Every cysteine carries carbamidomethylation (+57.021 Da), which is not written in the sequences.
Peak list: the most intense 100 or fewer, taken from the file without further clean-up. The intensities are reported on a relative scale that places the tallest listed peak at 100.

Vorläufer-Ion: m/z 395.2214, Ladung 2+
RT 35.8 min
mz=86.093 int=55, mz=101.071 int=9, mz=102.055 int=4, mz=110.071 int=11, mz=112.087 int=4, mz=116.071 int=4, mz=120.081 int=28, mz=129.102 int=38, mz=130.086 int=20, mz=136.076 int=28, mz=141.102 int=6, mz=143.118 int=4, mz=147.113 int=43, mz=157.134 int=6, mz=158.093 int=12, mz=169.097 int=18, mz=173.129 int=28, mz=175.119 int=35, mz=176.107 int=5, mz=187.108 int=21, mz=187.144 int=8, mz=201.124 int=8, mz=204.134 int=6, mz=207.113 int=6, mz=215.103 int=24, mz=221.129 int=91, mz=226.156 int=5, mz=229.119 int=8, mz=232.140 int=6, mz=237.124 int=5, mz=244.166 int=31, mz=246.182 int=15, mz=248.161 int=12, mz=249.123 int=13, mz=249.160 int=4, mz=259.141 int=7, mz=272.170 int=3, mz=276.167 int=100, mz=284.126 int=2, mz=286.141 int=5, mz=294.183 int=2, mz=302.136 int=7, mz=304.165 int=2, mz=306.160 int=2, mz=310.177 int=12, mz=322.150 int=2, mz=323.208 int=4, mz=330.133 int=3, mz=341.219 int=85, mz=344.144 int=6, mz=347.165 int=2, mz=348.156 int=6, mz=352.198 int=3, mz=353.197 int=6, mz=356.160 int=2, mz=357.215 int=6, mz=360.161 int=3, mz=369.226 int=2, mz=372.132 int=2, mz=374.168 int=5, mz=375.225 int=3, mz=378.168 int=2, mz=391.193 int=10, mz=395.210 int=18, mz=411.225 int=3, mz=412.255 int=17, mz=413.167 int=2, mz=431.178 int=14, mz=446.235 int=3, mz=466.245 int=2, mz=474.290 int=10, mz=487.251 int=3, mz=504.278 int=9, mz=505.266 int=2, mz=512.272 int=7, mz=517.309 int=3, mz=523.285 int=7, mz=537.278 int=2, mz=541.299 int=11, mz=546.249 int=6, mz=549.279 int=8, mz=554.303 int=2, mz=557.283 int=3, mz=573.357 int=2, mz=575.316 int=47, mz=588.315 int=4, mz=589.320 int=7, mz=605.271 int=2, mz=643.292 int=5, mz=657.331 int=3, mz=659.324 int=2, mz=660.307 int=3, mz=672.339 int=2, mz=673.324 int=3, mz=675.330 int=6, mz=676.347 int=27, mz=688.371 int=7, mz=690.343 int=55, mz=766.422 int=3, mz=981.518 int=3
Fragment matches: 102.055 (imm. E); 129.102 (y1-H2O); 130.086 (y1-NH3); 147.113 (y1); 173.129 (a2); 201.124 (b2); 246.182 (y2); 357.215 (y3-H2O); 375.225 (y3); 474.290 (y4); 589.320 (y5); 659.324 (y6-NH3); 676.347 (y6)
Ranked matches:
1. LSDVEVK: very likely, 90%
Formula: C34H60N8O13 | Monoisotopic mass: 788.4280 Da | Precursor mass error: +0.3 ppm | Matched intensity: 17% | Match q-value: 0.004
Likely also present: TFEAPPK, 2+, precursor 395.21. Ions: 244.166 (y2); 249.123 (b2); 341.219 (y3); 378.168 (b3); 412.255 (y4); 541.299 (y5); 688.371 (y6)

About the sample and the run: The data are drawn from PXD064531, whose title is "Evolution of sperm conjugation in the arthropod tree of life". Sample details: organism: Cuerna striata; material: spermatostyles (pooled from several males); extract: SDS-PAGE gel slice, in-gel tryptic digest; fraction: gel slice 2. The peptides result from digestion with trypsin. Instrument: Orbitrap Fusion Lumos.